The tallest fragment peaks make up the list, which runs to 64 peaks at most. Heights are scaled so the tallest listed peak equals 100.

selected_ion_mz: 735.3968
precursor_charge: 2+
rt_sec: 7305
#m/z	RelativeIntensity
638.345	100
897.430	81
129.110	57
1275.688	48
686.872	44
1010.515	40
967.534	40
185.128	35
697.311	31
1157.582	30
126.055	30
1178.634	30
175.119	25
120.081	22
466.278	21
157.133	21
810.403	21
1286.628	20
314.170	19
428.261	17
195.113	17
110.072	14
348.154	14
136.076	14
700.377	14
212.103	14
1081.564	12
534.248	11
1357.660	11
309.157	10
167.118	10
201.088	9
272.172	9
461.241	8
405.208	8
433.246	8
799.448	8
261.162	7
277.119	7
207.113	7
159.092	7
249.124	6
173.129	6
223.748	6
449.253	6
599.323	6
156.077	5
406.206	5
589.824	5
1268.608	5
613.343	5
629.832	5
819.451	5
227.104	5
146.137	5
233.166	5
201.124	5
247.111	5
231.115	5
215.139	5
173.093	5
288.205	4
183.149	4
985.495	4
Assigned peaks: 638.345 -> y12++, 1275.688 -> y12, 686.872 -> y13++, 967.534 -> y9, 1178.634 -> y11, 175.119 -> y1, 120.081 -> immonium F, 466.278 -> y4, 195.113 -> b2, 700.377 -> y6, 309.157 -> PPN internal, 167.118 -> a2, 272.172 -> y2, 799.448 -> y7, 449.253 -> y4-NH3, 599.323 -> PAVSFP internal, 406.206 -> PPPN internal, 589.824 -> y11++, 613.343 -> y5, 629.832 -> y12-NH3++
What it could be:
#1 PPPPNPAVSFPPPR	very strong, 99%
Molecular formula: C70H104N18O17
Theoretical neutral mass: 1468.7827 Da
Matched intensity: 40%
Protein: Protein MAL2 (MAL2, Q969L2)
Residues: 9-22
Species: Homo sapiens
Order not shown by the fragments: P4-N5, P6-A7

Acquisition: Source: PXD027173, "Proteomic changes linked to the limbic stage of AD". Organism(s): Homo sapiens. Experimental condition: material: brain tissue, entorhinal cortex; clinical group: Alzheimer's disease (Braak stage III-IV); extract: NAS-d3 chemical acetylation, unenriched peptides (global proteome and acetylome). Digested with trypsin. Spectra from Q Exactive HF, fragmentation method HCD.